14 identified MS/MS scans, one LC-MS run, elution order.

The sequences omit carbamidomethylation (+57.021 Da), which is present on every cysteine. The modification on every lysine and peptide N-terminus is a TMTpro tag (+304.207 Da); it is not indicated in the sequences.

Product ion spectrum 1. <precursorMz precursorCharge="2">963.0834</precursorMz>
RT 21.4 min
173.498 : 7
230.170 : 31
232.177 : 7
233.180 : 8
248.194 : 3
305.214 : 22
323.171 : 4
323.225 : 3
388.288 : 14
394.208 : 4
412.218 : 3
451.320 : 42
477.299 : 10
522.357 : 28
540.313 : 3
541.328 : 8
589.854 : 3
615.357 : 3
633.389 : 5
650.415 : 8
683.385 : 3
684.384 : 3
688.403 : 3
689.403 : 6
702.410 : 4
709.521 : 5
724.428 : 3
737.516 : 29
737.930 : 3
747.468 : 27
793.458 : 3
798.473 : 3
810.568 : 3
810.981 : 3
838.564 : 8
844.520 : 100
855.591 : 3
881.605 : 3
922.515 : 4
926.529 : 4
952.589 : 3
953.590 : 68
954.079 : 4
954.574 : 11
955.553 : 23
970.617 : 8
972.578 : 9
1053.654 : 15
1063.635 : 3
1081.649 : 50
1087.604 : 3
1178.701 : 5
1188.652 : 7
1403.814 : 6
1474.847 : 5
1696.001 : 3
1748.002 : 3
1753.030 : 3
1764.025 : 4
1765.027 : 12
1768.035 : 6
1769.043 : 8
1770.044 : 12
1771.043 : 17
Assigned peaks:
y1: 451.32
y2: 522.36
y3: 650.42
y4: 747.47
y5: 844.52
y6: 972.58
y7: 1087.60
y8: 1188.65
b1: 737.52
b2: 838.56
b3: 953.59
b4: 1081.65
b4++: 541.33
b5: 1178.70
b5++: 589.85
b7: 1403.81
b7++: 702.41
b8: 1474.85
b8++: 737.93
y3-NH3: 633.39
y6-NH3: 955.55
b4-H2O: 1063.64
a1: 709.52
a2: 810.57
a4: 1053.65
p-H2O++: 954.08
p-NH3++: 954.57
int(QPP): 323.17
int(PPQA): 394.21
tag ion: 305.21
Proposed peptides:
1. KTDQPPQAK [0.99]
Species: Rattus norvegicus

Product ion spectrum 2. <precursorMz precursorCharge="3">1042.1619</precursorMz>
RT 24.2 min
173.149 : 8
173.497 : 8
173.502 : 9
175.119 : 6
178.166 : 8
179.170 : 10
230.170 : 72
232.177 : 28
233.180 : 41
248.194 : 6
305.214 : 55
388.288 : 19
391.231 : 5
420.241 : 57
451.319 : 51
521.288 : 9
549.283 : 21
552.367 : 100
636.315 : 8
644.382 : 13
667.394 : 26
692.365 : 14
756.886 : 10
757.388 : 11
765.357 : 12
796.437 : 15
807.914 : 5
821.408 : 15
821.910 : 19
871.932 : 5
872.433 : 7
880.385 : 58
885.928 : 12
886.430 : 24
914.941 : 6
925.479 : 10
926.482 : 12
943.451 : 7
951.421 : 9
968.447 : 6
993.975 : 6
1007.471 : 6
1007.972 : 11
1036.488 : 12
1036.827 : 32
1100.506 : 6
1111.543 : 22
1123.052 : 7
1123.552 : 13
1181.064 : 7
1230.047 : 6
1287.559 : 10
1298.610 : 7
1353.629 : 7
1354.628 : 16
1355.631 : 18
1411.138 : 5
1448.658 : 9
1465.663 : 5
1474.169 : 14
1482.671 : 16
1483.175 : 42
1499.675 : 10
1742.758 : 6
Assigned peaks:
y1: 451.32
y2: 552.37
y3: 667.39
y4: 796.44
y5: 925.48
y7: 1111.54
y10: 1354.63
y15++: 1123.05
b1: 420.24
b2: 549.28
b3: 636.32
b4: 765.36
b5: 880.39
b6: 951.42
b7++: 692.37
b8++: 756.89
b9++: 821.41
b10++: 885.93
b13++: 1007.47
b15++: 1100.51
y11-H2O: 1465.66
a2: 521.29
p-NH3+++: 1036.49
tag ion: 305.21
b8++ M+1: 757.39
b9++ M+1: 821.91
b10++ M+1: 886.43
b13++ M+1: 1007.97
p-NH3+++ M+1: 1036.83
y15++ M+1: 1123.55
y10 M+1: 1355.63
Proposed peptides:
1. DESEDAKEEEGGEGEEEDTK [0.99]
Species: Rattus norvegicus

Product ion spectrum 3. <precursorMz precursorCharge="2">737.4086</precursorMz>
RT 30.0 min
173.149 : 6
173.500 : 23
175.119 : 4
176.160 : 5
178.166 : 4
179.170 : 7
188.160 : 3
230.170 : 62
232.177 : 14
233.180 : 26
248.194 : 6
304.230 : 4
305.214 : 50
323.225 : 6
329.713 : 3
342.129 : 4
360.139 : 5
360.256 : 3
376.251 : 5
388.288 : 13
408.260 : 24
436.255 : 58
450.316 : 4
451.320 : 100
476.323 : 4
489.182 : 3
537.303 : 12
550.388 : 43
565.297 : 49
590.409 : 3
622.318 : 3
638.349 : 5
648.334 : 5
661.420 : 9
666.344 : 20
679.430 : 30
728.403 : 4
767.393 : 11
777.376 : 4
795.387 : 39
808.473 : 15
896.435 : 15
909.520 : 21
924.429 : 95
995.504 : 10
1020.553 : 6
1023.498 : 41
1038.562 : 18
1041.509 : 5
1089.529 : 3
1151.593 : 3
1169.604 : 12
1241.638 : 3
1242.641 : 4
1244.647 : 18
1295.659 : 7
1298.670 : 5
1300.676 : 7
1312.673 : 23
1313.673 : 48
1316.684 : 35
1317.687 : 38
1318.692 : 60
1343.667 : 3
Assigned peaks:
y1: 451.32
y2: 550.39
y3: 679.43
y4: 808.47
y5: 909.52
y6: 1038.56
b1: 436.26
b2: 565.30
b3: 666.34
b4: 795.39
b5: 924.43
b6: 1023.50
y3-H2O: 661.42
y6-H2O: 1020.55
b3-H2O: 648.33
b4-H2O: 777.38
a1: 408.26
a2: 537.30
a3: 638.35
a4: 767.39
a5: 896.44
a6: 995.50
p-H2O++: 728.40
int(ETE-H2O): 342.13
int(ETE): 360.14
int(ETEE): 489.18
tag ion: 305.21
Proposed peptides:
1. METEEVK [0.99]

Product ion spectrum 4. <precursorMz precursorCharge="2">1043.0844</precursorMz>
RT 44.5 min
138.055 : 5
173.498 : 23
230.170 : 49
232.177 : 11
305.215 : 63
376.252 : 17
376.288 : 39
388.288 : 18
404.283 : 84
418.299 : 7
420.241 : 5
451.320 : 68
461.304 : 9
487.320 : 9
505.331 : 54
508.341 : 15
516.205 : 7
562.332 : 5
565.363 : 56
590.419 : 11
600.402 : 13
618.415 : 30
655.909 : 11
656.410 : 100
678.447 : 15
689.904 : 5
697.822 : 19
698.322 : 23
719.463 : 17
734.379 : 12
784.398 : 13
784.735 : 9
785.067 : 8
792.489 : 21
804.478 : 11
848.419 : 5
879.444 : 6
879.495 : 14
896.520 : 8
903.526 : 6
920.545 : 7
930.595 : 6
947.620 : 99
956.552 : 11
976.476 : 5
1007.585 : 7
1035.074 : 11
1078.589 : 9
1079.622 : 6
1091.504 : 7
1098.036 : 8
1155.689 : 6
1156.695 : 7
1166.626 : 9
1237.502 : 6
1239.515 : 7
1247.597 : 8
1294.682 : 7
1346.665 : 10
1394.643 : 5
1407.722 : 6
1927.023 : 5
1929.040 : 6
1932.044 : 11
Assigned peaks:
y1: 451.32
y2: 565.36
y3: 678.45
y4: 792.49
y5: 920.55
y6: 1007.59
y10++: 734.38
b1: 404.28
b2: 505.33
b3: 618.42
b4: 719.46
b5: 879.50
b7: 1078.59
b10: 1407.72
y5-NH3: 903.53
b2-H2O: 487.32
b3-H2O: 600.40
a1: 376.29
a3: 590.42
tag ion: 305.22
Proposed peptides:
1. VTITCQASQNINK [0.99]

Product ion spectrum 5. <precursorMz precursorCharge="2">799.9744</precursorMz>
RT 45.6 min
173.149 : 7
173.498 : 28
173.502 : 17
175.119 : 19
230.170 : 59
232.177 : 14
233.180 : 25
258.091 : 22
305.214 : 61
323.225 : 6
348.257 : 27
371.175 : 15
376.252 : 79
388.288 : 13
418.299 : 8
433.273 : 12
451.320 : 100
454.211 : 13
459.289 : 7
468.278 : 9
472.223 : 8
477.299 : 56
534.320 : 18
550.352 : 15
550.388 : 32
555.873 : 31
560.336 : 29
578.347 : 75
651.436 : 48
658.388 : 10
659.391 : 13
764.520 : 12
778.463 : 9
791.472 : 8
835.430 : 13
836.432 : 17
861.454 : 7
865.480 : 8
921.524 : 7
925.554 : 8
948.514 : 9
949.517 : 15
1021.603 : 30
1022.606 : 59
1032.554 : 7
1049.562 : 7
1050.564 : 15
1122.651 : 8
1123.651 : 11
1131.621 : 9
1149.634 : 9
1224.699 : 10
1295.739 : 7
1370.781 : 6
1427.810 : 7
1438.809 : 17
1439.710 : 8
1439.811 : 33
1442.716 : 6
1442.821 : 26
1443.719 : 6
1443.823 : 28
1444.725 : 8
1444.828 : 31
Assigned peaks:
y1: 451.32
y2: 550.39
y3: 651.44
y4: 764.52
y6: 1021.60
y7: 1122.65
b1: 376.25
b2: 477.30
b3: 578.35
b5: 835.43
b6: 948.51
b7: 1049.56
b2-H2O: 459.29
b3-H2O: 560.34
a1: 348.26
a3: 550.35
int(PC): 258.09
int(PCI): 371.18
int(TPCI): 472.22
tag ion: 305.21
Proposed peptides:
1. ATTPCITVK [0.99]
Species: Rattus norvegicus

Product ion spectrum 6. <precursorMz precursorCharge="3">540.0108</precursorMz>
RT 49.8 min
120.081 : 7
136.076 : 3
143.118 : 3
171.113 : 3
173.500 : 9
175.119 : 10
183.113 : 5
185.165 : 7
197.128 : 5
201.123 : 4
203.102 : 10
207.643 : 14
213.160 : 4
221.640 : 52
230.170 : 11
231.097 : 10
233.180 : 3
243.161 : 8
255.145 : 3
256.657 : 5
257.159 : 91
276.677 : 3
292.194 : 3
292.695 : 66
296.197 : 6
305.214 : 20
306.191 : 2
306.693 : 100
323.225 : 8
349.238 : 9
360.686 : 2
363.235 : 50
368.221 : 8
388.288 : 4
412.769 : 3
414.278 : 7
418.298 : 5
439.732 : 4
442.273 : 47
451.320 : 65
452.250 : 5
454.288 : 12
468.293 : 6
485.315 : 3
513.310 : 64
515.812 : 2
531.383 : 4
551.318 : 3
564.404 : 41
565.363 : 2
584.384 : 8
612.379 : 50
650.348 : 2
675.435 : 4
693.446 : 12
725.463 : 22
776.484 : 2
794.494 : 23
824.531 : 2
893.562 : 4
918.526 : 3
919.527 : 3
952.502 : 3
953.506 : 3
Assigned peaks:
y1: 451.32
y2: 564.40
y3: 693.45
y4: 794.49
y5: 893.56
b1: 442.27
b1++: 221.64
b2: 513.31
b2++: 257.16
b3: 612.38
b3++: 306.69
b4: 725.46
b4++: 363.24
b5: 824.53
b5++: 412.77
y3-H2O: 675.44
y4-H2O: 776.48
b6-H2O++: 454.29
a1: 414.28
a2: 485.32
a3: 584.38
int(AV-CO): 143.12
int(AV): 171.11
int(VT-H2O): 183.11
int(VL-CO): 185.17
int(VT): 201.12
int(TE-CO): 203.10
int(VL): 213.16
int(TE): 231.10
tag ion: 305.21
Proposed peptides:
1. HAVLVTELK [0.99]
Species: Rattus norvegicus

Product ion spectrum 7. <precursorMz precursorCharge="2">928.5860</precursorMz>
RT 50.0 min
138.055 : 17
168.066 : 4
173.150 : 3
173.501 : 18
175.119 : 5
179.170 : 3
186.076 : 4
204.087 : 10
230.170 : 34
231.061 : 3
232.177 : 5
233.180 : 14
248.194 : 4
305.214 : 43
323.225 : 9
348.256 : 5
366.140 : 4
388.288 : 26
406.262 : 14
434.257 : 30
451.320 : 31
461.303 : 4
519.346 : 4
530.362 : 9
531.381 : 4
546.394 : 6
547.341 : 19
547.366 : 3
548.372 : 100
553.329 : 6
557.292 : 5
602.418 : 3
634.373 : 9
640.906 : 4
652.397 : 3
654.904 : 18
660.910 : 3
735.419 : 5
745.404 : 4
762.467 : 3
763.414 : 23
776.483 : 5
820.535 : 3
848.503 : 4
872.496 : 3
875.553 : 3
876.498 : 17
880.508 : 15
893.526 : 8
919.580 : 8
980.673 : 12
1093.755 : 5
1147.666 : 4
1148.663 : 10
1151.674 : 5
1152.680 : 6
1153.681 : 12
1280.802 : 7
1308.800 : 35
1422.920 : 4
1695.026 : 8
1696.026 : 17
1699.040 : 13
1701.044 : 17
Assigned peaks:
y1: 451.32
y2: 548.37
y3: 980.67
y4: 1093.76
y7: 1422.92
b1: 434.26
b2: 547.34
b3: 634.37
b4: 763.41
b5: 876.50
b6: 1308.80
b6++: 654.90
y2-H2O: 530.36
b4-H2O: 745.40
a1: 406.26
a2: 519.35
a4: 735.42
a5: 848.50
a6: 1280.80
p-H2O++: 919.58
int(LK): 546.39
int(SELK): 762.47
tag ion: 305.21
Proposed peptides:
1. ELSELKPK [0.99]
Species: Rattus norvegicus

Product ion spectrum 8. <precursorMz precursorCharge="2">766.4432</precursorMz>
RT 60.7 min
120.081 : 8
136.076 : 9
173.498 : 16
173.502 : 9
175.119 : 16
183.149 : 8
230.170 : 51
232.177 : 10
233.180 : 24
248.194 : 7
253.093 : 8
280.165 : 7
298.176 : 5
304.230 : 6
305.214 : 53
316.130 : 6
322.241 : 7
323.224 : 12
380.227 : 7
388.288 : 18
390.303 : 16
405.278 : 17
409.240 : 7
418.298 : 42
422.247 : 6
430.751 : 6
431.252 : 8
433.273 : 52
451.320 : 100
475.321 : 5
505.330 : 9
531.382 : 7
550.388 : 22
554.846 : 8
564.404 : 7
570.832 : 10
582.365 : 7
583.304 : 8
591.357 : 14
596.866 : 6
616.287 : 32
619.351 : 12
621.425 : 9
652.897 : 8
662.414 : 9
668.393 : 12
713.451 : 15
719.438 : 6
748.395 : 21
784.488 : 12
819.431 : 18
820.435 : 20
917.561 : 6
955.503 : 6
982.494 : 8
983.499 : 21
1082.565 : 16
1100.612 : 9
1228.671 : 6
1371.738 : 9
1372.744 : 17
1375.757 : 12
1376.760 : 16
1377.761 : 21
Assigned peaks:
y1: 451.32
y2: 550.39
y3: 713.45
y4: 784.49
b1: 433.27
b2: 619.35
b3: 748.40
b4: 819.43
b5: 982.49
a1: 405.28
a2: 591.36
immonium Y: 136.08
tag ion: 305.21
Proposed peptides:
1. QWEAYVK [0.99]
Species: Rattus norvegicus

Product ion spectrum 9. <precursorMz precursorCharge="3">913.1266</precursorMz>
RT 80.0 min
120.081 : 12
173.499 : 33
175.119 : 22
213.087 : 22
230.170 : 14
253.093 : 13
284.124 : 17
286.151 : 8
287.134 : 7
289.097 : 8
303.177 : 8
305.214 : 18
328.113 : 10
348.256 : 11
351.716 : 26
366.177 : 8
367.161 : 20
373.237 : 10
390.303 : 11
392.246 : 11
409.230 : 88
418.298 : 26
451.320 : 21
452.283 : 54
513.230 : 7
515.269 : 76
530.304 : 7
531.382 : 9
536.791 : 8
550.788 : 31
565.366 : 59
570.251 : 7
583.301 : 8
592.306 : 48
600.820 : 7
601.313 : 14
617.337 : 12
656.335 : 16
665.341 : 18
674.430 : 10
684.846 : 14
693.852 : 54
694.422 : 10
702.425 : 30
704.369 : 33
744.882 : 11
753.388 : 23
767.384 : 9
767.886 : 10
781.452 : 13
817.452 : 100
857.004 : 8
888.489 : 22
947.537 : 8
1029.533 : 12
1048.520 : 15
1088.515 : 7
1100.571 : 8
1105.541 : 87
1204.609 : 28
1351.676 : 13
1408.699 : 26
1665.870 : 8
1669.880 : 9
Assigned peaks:
y1: 175.12
y2: 303.18
y4: 530.30
y5: 617.34
y6: 704.37
y8: 888.49
y9: 1048.52
y10: 1105.54
y11: 1204.61
y12: 1351.68
y13: 1408.70
b1: 452.28
b2: 565.37
b3: 702.43
b3++: 351.72
b4: 817.45
b4++: 409.23
b6: 1029.53
b6++: 515.27
b7: 1100.57
b7++: 550.79
b8++: 601.31
b9++: 665.34
b10++: 693.85
b11++: 767.38
y2-NH3: 286.15
y10-NH3: 1088.52
b8-H2O++: 592.31
b9-H2O++: 656.34
b10-H2O++: 684.85
a3: 674.43
int(DP): 213.09
int(HD): 253.09
int(PDA): 284.12
int(TQG): 287.13
int(GCA): 289.10
int(DPD): 328.11
int(LHD): 366.18
int(PDATQ): 513.23
int(PDATQG): 570.25
immonium F: 120.08
tag ion: 305.21
b11++ M+1: 767.89
Proposed peptides:
1. FLHDPDATQGFVGCALSSNIQR [0.95]
Species: Rattus norvegicus

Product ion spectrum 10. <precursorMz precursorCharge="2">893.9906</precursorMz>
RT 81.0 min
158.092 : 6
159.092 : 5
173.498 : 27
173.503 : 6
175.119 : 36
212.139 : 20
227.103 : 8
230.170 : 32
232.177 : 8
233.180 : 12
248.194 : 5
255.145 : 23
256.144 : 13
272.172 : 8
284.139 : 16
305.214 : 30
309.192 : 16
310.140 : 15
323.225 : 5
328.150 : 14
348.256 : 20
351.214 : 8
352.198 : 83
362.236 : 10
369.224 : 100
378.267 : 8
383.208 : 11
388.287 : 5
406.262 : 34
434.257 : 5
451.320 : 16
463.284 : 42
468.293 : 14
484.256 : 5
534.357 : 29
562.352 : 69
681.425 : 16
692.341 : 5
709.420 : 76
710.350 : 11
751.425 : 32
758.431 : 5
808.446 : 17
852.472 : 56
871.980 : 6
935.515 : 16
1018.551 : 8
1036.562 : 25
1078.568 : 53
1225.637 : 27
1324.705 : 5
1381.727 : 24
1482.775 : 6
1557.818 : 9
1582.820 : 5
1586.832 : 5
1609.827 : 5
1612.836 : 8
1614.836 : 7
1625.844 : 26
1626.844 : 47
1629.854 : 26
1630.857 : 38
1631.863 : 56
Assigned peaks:
y1: 175.12
y2: 272.17
y3: 369.22
y4: 468.29
y6: 751.43
y7: 852.47
y9: 1078.57
y10: 1225.64
y11: 1324.71
y12: 1381.73
b1: 406.26
b2: 463.28
b3: 562.35
b4: 709.42
b6: 935.52
b7: 1036.56
y1-NH3: 158.09
y2-NH3: 255.15
y3-H2O: 351.21
y3-NH3: 352.20
b7-H2O: 1018.55
a1: 378.27
a3: 534.36
a4: 681.43
int(PE): 227.10
int(PW-CO): 256.14
int(PW): 284.14
int(PET-H2O): 310.14
int(PET): 328.15
int(PWV): 383.21
int(TPWV): 484.26
int(PETPWV): 710.35
immonium W: 159.09
tag ion: 305.21
Proposed peptides:
1. TGVFPETPWVPPR [0.99]
Species: Rattus norvegicus

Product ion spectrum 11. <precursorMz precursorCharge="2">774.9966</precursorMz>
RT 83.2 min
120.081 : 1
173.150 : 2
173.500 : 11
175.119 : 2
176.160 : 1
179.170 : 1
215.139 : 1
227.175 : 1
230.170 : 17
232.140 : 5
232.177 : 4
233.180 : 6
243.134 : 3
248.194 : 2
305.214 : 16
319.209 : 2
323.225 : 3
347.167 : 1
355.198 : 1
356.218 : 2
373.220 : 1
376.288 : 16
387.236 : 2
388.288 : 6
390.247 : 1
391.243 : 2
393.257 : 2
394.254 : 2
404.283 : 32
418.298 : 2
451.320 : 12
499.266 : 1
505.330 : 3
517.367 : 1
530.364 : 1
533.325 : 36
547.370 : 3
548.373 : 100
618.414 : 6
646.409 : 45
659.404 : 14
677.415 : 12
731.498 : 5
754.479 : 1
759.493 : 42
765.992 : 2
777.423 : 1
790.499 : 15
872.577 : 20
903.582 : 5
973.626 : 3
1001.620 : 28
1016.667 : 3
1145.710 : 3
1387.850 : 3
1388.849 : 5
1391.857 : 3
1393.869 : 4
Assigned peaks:
y1: 451.32
y2: 548.37
y3: 677.42
y4: 790.50
y5: 903.58
y6: 1016.67
y7: 1145.71
b1: 404.28
b2: 533.33
b3: 646.41
b4: 759.49
b5: 872.58
b6: 1001.62
y2-H2O: 530.36
y3-H2O: 659.40
y4-NH3++: 387.24
a1: 376.29
a2: 505.33
a3: 618.41
a4: 731.50
a6: 973.63
p-H2O++: 765.99
int(EL-CO): 215.14
int(LI): 227.18
int(EL): 243.13
int(ELI): 356.22
tag ion: 305.21
Proposed peptides:
1. VELILEPK [0.99]

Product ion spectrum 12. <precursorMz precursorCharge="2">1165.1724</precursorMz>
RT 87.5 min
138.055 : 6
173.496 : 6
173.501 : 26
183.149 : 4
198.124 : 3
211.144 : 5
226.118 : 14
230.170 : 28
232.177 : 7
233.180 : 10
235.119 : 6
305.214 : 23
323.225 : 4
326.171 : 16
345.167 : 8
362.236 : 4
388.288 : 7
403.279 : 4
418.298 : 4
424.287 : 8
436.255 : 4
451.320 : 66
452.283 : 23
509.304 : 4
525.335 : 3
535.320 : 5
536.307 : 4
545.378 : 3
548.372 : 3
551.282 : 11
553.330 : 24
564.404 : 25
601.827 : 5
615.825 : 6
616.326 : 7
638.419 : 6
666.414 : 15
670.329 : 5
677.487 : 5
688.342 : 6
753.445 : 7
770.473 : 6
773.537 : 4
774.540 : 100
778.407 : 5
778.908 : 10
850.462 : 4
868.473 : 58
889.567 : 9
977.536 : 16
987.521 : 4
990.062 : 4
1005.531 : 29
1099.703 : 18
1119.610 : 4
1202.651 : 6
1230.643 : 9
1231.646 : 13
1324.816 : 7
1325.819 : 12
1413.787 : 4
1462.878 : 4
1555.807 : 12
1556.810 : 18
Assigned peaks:
y1: 451.32
y2: 564.40
y3: 677.49
y4: 774.54
y5: 889.57
y7: 1099.70
y9: 1324.82
b1: 452.28
b2: 553.33
b3: 666.41
b4: 753.45
b5: 868.47
b6: 1005.53
b8: 1230.64
b8++: 615.83
b11: 1555.81
b11++: 778.41
b2-H2O: 535.32
b5-H2O: 850.46
b6-H2O: 987.52
a1: 424.29
a2: 525.34
a3: 638.42
a6: 977.54
a8: 1202.65
int(PI-CO): 183.15
int(PQ-CO): 198.12
int(PI): 211.14
int(PQ): 226.12
int(HP): 235.12
int(PID): 326.17
int(PQPI): 436.26
int(PIDPL): 536.31
int(PQPID): 551.28
tag ion: 305.21
b8++ M+1: 616.33
b8 M+1: 1231.65
b11 M+1: 1556.81
Proposed peptides:
1. FTISDHPQPIDPLLK [0.99]
Species: Rattus norvegicus

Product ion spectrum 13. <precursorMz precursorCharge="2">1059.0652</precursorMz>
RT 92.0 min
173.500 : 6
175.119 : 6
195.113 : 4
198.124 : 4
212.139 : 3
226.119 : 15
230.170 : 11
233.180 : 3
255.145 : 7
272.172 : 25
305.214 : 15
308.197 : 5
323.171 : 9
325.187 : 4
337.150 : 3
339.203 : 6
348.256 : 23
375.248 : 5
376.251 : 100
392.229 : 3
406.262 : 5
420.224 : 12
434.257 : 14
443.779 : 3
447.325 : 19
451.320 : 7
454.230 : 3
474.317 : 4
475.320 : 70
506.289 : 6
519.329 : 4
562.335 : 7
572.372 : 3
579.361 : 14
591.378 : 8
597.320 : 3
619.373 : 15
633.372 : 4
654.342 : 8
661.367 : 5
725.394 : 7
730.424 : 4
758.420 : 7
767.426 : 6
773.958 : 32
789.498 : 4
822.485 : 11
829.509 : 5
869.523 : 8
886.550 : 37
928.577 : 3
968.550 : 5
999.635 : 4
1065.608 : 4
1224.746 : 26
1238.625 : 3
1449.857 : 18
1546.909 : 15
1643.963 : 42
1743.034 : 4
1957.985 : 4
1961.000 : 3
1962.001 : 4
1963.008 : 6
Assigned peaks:
y1: 175.12
y2: 272.17
y6: 725.39
b1: 434.26
b2: 597.32
b3: 654.34
b4: 767.43
y2-NH3: 255.15
a1: 406.26
tag ion: 305.21
Proposed peptides:
1. EYGLLSYYVPQVEPR [0.90]
Species: Rattus norvegicus

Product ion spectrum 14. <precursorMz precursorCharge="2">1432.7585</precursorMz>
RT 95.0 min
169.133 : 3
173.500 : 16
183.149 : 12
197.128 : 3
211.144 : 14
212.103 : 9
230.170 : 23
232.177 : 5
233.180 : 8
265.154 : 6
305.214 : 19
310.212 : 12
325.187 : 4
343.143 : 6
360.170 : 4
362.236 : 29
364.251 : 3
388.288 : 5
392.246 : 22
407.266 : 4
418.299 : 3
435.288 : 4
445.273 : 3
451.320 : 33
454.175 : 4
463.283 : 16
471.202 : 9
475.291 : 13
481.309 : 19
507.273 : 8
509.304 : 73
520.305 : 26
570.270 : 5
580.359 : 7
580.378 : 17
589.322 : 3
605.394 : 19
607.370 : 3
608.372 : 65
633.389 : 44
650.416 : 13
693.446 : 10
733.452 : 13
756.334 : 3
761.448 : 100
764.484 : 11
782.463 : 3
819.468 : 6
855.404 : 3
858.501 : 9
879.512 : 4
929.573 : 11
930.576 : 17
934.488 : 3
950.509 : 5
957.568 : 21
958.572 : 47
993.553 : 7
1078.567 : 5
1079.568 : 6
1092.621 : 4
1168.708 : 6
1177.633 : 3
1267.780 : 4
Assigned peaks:
y1: 451.32
y2: 580.36
y3: 693.45
y4: 764.48
y5: 879.51
y6: 993.55
y7: 1092.62
b1: 362.24
b2: 509.30
b3: 608.37
b5: 819.47
b6: 950.51
b7: 1078.57
b8: 1177.63
a2: 481.31
a3: 580.38
int(PNM): 343.14
int(PNMQ): 471.20
int(PNMQV): 570.27
tag ion: 305.21
b7 M+1: 1079.57
Proposed peptides:
1. GFVPNMQVEGVFYVNDALEK [0.99]
Species: Rattus norvegicus

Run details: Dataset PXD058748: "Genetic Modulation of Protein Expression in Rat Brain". The material is from Rattus norvegicus. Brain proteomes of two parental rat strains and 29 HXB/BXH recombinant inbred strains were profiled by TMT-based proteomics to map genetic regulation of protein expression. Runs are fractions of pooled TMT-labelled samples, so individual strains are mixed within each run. Experimental condition: material: whole brain. enzyme=trypsin. Recorded with HCD fragmentation (instrument: Orbitrap Fusion).